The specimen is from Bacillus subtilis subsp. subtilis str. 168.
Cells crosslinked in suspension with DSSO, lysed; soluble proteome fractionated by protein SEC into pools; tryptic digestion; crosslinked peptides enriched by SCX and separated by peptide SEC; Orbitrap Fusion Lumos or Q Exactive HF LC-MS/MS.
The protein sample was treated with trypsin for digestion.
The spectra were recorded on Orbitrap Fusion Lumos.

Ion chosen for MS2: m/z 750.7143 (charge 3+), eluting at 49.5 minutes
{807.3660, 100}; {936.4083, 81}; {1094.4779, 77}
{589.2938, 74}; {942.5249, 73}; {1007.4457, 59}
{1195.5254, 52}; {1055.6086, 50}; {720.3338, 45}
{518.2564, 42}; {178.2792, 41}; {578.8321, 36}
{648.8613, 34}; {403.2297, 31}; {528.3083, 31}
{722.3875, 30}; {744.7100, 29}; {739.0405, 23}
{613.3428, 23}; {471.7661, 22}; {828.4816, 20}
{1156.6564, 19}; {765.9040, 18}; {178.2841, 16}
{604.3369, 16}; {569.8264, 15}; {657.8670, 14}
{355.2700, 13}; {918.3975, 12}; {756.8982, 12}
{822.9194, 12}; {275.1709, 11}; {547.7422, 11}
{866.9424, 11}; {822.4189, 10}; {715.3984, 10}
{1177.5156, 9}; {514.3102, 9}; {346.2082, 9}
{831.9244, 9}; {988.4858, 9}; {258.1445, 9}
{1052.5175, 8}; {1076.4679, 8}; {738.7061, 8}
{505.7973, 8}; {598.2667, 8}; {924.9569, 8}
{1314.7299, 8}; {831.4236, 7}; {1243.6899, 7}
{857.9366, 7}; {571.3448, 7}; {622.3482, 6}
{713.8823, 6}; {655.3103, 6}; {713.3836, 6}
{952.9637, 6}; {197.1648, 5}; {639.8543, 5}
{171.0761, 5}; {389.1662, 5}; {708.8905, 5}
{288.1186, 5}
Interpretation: KILSESGLNITSAESMADGAQK [99%]
PTMs: none | Molecular formula: C93H160N26O36S | Precursor mass error: +0.1 ppm | Intensity explained: 89% | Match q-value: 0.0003 | Species: Bacillus subtilis
Fragment ions: y2-NH3 258.1445, y2 275.1709, internal SAE 288.1186, y3 346.2082, b3 355.2700, internal TSAE 389.1662, y4 403.2297, b9++ 471.7661, y5 518.2564, b10++ 528.3083, y11++ 547.7422, b11-H2O++ 569.8264, b5 571.3448, b11++ 578.8321, y6 589.2938, y12++ 598.2667, b12-H2O++ 613.3428, b12++ 622.3482, b13-H2O++ 648.8613, b13++ 657.8670, b14-H2O++ 713.3836, b14-H2O++ isotope 713.8823, b7 715.3984, y7 720.3338, b14++ 722.3875, precursor-H2O+++ 744.7100, b15-H2O++ 756.8982, b15++ 765.9040, y8 807.3660, b16-H2O++ 822.4189, b16-H2O++ isotope 822.9194, b8 828.4816, b16++ 831.4236, b16++ isotope 831.9244, b17-H2O++ 857.9366, b17++ 866.9424, y9-H2O 918.3975, y9 936.4083, b9 942.5249, b19++ 952.9637, b20++ 988.4858, y10 1007.4457, b21++ 1052.5175, b10 1055.6086, y11-H2O 1076.4679, y11 1094.4779, b11 1156.6564, y12-H2O 1177.5156, y12 1195.5254, b12 1243.6899, b13 1314.7299